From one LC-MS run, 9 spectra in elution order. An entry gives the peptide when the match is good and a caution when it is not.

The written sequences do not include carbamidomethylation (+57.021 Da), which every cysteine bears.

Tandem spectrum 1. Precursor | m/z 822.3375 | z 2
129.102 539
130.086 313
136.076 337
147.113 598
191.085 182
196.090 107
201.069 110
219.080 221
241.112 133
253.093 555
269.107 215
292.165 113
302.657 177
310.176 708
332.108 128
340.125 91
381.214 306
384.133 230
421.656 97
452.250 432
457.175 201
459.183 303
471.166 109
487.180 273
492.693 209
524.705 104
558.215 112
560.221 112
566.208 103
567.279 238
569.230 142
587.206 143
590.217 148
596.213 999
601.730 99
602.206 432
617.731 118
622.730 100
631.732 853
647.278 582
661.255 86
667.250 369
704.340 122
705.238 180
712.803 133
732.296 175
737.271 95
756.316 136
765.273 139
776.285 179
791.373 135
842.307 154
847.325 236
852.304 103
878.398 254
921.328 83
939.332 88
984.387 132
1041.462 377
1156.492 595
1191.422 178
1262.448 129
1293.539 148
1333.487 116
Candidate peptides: {"MSMHDYSSHDAAYK via the M+1 peak": "high, 99%"}
Modifications: none
Chemical formula: C69H99N19O24S2
Cleavages seen: 13 of 13
Order not shown by the fragments: none
Ion assignments: 129.102: y1-H2O; 130.086: y1-NH3; 136.076: imm Y; 147.113: y1; 191.085: a2; 201.069: b2-H2O; 219.080: b2; 241.112: internal MH-CO; 253.093: internal HD; 269.107: internal MH; 292.165: y2-H2O; 310.176: y2; 332.108: b3-H2O; 340.125: internal SHD; 381.214: y3; 384.133: internal MHD; 452.250: y4; 459.183: a4; 471.166: internal SMHD; 487.180: b4; 567.279: y5; 587.206: b10-H2O++; 596.213: b10++; 602.206: b5; 622.730: b11-H2O++; 631.732: b11++; 647.278: y11++; 667.250: b12++; 704.340: y6; 712.803: y12++; 737.271: a6; 756.316: y13++; 765.273: b6; 791.373: y7; 852.304: b7; 878.398: y8; 921.328: b8-H2O; 939.332: b8; 1041.462: y9; 1156.492: y10; 1191.422: b10; 1262.448: b11; 1293.539: y11; 1333.487: b12

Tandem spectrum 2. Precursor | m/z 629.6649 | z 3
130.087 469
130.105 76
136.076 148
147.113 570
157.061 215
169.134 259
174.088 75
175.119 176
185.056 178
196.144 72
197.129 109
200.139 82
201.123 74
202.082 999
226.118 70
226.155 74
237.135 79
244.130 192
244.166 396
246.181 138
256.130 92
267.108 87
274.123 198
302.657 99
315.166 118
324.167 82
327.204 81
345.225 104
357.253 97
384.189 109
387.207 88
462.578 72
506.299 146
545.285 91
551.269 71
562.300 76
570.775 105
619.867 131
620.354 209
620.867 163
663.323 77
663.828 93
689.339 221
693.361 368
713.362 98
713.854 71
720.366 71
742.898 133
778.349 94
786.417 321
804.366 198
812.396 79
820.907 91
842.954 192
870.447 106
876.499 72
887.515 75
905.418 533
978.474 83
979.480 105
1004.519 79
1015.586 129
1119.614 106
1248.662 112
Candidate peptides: {"SNLSVHEDKDRVPYVK via the M+1 peak": "high, 99%"}
Modifications: none
Chemical formula: C82H132N24O27
Cleavages seen: 10 of 15
Order not shown by the fragments: S1-N2, D8-K9, D10-V12, P13-Y14
Ion assignments: 130.087: y1-NH3; 136.076: imm Y; 147.113: y1; 169.134: internal VP-CO; 174.088: a2; 185.056: b2-NH3; 197.129: internal VP; 201.123: internal LS; 202.082: b2; 237.135: internal VH; 244.130: internal DK; 246.181: y2; 267.108: internal HE; 315.166: b3; 324.167: internal SVH; 384.189: b7++; 506.299: y4; 693.361: y11++; 742.898: y12++; 786.417: y13++; 812.396: b14-NH3++; 820.907: b14++; 842.954: y14++; 870.447: b15++; 876.499: y7; 1119.614: y9; 1248.662: y10

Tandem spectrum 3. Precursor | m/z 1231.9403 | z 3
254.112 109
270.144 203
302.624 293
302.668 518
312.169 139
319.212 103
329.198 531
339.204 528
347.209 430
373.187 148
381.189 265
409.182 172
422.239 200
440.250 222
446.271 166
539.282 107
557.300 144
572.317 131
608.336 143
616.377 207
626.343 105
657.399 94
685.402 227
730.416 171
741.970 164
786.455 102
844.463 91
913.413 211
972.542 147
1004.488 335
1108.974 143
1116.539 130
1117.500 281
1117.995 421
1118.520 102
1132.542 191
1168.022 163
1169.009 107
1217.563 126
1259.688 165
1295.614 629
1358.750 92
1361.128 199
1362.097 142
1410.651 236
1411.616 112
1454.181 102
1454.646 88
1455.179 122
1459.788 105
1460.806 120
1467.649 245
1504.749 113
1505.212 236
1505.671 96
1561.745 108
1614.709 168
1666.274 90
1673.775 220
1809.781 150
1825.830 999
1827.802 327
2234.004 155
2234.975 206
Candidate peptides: {"KAFPQLTSVSTVVTPSSHPNFGDYQCNNGLSLAR via the M+1 peak": "high, 99%"}
Modifications: only the fixed ones
Chemical formula: C161H250N46O52S
Cleavages seen: 19 of 33
Order not shown by the fragments: K1-F3, P4-Q5, S8-V9, S10-V12, P15-H18, P19-N20, G29-L30, S31-R34
Ion assignments: 319.212: a3; 329.198: b3-H2O; 339.204: internal PQL; 347.209: b3; 373.187: internal FPQ; 409.182: internal PSSH; 440.250: internal PQLT; 446.271: y4; 572.317: b5; 616.377: y6; 626.343: internal PQLTSV; 685.402: b6; 730.416: y7; 786.455: b7; 844.463: y8; 913.413: y16++; 972.542: b9; 1004.488: y9; 1108.974: y20-NH3++; 1117.500: y20++; 1117.995: y20++ M+1; 1132.542: y10; 1168.022: y21++; 1217.563: y22++; 1259.688: b12; 1295.614: y11; 1358.750: b13; 1361.128: y25++; 1410.651: y12; 1454.181: y27++; 1459.788: b14; 1467.649: y13; 1614.709: y14; 1673.775: y31++; 1825.830: y16; 2234.004: y20

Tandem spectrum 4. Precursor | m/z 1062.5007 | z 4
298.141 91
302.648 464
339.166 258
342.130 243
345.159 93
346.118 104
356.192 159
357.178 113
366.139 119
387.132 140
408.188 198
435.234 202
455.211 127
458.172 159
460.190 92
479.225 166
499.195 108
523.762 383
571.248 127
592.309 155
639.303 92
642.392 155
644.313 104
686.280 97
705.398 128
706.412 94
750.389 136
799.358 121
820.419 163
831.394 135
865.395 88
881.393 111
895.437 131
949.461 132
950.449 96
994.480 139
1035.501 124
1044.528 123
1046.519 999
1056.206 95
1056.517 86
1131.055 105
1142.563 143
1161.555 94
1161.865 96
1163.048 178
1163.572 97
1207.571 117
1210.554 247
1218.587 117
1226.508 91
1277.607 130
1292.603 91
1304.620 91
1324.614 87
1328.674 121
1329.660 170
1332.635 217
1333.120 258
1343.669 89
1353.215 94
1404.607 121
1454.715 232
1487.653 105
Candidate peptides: {"EINCALENNCHIIPLSDRFDWGNTDTLPEDICAITK via the M+2 peak": "low, 55%"}
Ion assignments: 339.166: b3-H2O; 342.130: internal PED; 345.159: internal CAL; 346.118: internal NCA; 357.178: b3; 455.211: internal LPED; 499.195: b4-H2O; 523.762: y9++; 592.309: y5; 686.280: internal PEDICA; 705.398: y6; 820.419: y7; 949.461: y8; 1046.519: y9; 1142.563: y10-NH3; 1332.635: y23++

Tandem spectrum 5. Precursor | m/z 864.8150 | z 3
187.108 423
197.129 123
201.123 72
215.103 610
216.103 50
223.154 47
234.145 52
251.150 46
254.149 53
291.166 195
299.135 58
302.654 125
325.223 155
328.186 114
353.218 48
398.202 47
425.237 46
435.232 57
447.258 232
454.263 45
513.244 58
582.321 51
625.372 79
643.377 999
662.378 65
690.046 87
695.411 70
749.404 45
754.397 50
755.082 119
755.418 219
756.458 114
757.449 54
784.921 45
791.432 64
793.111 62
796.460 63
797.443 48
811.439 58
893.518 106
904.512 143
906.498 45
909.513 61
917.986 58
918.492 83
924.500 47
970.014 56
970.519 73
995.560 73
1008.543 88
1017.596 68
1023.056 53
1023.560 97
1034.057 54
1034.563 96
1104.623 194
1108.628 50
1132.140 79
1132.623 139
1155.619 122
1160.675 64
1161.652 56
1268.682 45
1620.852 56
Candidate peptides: {"DVLPVKEQLTQALFDHIPVGVGSK via the M+2 peak": "high, 99%"}
Modifications: none
Chemical formula: C118H192N30O35
Cleavages seen: 17 of 23
Order not shown by the fragments: D1-V2, E7-Q8, T10-A12, G20-V21, S23-K24
Ion assignments: 187.108: a2; 197.129: internal PV; 215.103: b2; 223.154: internal HI-CO; 234.145: y2; 251.150: internal HI; 254.149: internal PVG; 291.166: y3; 325.223: internal PVK; 328.186: b3; 353.218: internal PVGV; 425.237: b4; 447.258: y5; 454.263: internal PVKE; 513.244: internal LFDH; 582.321: internal PVKEQ; 625.372: y7-H2O; 643.377: y7; 695.411: internal PVKEQL; 755.082: y21+++; 755.418: y21+++ M+1; 756.458: y8; 784.921: y15++; 893.518: y9; 909.513: b8; 917.986: b16++; 918.492: b16++ M+1; 970.014: y18++; 970.519: y18++ M+1; 1008.543: y10; 1023.056: b18++; 1023.560: b18++ M+1; 1034.057: y19++; 1034.563: y19++ M+1; 1132.140: y21++; 1155.619: y11; 1268.682: y12

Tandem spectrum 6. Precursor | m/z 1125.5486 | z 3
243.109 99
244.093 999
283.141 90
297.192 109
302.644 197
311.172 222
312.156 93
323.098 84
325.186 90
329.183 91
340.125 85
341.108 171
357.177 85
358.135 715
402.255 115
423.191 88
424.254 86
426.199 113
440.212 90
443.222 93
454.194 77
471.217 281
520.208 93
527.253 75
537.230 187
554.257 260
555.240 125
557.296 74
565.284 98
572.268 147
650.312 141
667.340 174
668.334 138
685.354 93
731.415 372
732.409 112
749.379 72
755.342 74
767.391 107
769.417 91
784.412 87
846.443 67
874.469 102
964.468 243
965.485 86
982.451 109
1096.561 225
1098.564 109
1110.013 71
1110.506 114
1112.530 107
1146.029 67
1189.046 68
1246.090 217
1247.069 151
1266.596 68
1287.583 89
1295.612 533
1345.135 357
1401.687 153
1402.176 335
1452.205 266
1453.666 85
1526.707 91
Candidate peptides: {"NENLTLVVNSAAAIGCCMVNIGPEDISEARR via the M+1 peak": "fairly high, 90%"}
Modifications: only the fixed ones
Chemical formula: C138H233N43O49S3
Cleavages seen: 14 of 30
Order not shown by the fragments: N1-E2, S10-A11, A12-I14, G15-I21, G22-E24, I26-E28, A29-R31
Ion assignments: 244.093: b2; 311.172: internal NLT-H2O; 329.183: internal NLT; 340.125: b3-H2O; 341.108: b3-NH3; 357.177: internal ENL; 358.135: b3; 402.255: y3; 443.222: a4; 454.194: b4-NH3; 471.217: b4; 554.257: b5-H2O; 555.240: b5-NH3; 565.284: y10++; 572.268: b5; 667.340: b6-H2O; 668.334: b6-NH3; 685.354: b6; 731.415: y6; 767.391: b7-NH3; 784.412: b7; 846.443: y7; 982.451: y17++; 1110.013: y20++; 1110.506: y20++ M+1; 1112.530: y10-NH3; 1189.046: y22++; 1246.090: y23++; 1295.612: y24++; 1345.135: y25++; 1401.687: y26++; 1452.205: y27++

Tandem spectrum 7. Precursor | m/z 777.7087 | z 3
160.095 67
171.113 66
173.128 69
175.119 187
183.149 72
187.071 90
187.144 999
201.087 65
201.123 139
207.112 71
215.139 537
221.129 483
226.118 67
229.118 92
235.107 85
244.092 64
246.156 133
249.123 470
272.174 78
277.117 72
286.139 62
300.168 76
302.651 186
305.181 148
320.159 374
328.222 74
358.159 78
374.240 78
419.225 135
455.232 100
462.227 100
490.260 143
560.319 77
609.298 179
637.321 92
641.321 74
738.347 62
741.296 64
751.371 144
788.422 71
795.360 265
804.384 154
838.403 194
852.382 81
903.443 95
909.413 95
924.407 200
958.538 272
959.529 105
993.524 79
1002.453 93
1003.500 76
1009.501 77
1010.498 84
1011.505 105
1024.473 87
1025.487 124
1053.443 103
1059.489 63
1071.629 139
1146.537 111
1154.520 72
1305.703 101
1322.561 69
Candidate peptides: {"TIIWNGPAGVFEWSNFANGTK plus a sodium ion in place of a proton (+21.982 Da), site not determined": "fairly high, 90%"}
Ion assignments: 187.144: a2; 215.139: b2; 226.118: internal GPA; 305.181: y3; 328.222: b3; 419.225: y4; 490.260: y5; 751.371: y7; 838.403: y8; 852.382: y16++; 909.413: y17++; 1002.453: y18++; 1024.473: y9

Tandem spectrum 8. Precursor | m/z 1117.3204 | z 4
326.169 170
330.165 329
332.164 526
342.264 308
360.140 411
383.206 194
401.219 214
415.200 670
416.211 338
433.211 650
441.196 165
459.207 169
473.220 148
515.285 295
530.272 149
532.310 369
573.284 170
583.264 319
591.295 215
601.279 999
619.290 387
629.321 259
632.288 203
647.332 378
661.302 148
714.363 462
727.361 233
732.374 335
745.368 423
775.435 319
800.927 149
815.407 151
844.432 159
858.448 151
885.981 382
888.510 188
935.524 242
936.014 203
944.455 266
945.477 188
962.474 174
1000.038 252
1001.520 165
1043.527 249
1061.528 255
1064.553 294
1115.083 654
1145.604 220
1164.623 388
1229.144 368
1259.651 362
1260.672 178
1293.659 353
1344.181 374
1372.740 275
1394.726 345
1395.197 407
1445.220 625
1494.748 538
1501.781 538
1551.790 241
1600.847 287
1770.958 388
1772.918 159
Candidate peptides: {"SMLTWITEVSSQIVTTTEEVTEEVGLVELNEQIKDQEKK via the M+2 peak": "fairly high, 95%"}
Modifications: none
Chemical formula: C193H319N47O71S
Cleavages seen: 27 of 38
Order not shown by the fragments: S1-L3, T7-E8, S10-I13, G25-L26, E31-Q32, Q36-K39
Ion assignments: 330.165: internal TEV; 332.164: b3; 360.140: internal TEE; 383.206: internal LTW-H2O; 401.219: internal LTW; 415.200: b4-H2O; 416.211: internal SSQI; 433.211: b4; 459.207: internal TEEV; 515.285: y4-NH3; 532.310: y4; 591.295: a5; 601.279: b5-H2O; 619.290: b5; 629.321: y5-H2O; 647.332: y5; 714.363: b6-H2O; 732.374: b6; 775.435: y6; 800.927: y13++; 815.407: b7-H2O; 885.981: y15++; 888.510: y7; 935.524: y16++; 944.455: b8-H2O; 962.474: b8; 1000.038: y17++; 1043.527: b9-H2O; 1061.528: b9; 1064.553: y18++; 1115.083: y19++; 1145.604: y9; 1164.623: y20++; 1229.144: y21++; 1259.651: y10; 1293.659: y22++; 1344.181: y23++; 1372.740: y11; 1394.726: y24++; 1445.220: y25++; 1494.748: y26++; 1501.781: y12; 1600.847: y13; 1770.958: y15

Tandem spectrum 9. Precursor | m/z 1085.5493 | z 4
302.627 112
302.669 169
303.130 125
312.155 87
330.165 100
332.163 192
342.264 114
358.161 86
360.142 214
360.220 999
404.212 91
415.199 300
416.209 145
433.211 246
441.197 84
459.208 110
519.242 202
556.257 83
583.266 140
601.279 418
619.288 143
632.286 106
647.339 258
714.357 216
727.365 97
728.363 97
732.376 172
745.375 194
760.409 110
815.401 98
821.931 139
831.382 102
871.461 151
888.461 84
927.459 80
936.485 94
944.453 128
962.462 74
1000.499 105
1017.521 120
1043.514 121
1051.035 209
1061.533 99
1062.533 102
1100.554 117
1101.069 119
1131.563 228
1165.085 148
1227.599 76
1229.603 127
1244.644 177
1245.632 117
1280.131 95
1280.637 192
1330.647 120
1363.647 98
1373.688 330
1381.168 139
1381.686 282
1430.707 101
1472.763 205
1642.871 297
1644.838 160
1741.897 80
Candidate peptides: {"SMLTWITEVSSQIVTTTEEVTEEVGLVELNEQIKDQEK via the M+3 peak": "high, 99%"}
Modifications: none
Chemical formula: C187H307N45O70S
Cleavages seen: 27 of 37
Order not shown by the fragments: S1-L3, T7-E8, S10-Q12, G25-L26, E31-Q32, Q36-K38
Ion assignments: 303.130: internal SSQ; 312.155: internal TEV-H2O; 330.165: internal TEV; 332.163: b3; 358.161: internal EEV; 404.212: y3; 415.199: b4-H2O; 433.211: b4; 459.208: internal TEEV; 519.242: y4; 601.279: b5-H2O; 619.288: b5; 647.339: y5; 714.357: b6-H2O; 728.363: y12-NH3++; 732.376: b6; 760.409: y6; 815.401: b7-H2O; 821.931: y14++; 871.461: y15++; 944.453: b8-H2O; 962.462: b8; 1000.499: y17++; 1017.521: y8; 1043.514: b9-H2O; 1051.035: y18++; 1061.533: b9; 1062.533: b9 M+1; 1100.554: y19++; 1131.563: y9; 1165.085: y20++; 1227.599: y10-NH3; 1229.603: y21++; 1244.644: y10; 1280.131: y22++; 1280.637: y22++ M+1; 1330.647: y23++; 1363.647: b12; 1373.688: y11; 1381.168: y24++; 1430.707: y25++; 1472.763: y12; 1642.871: y14

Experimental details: The sample is from Echinococcus multilocularis. Experimental condition: material: metacestode vesicle tissue; method: nanoLC C18, Q Exactive, data-dependent label-free. Protein cleavage by trypsin. The technique used to fragment the peptides was HCD.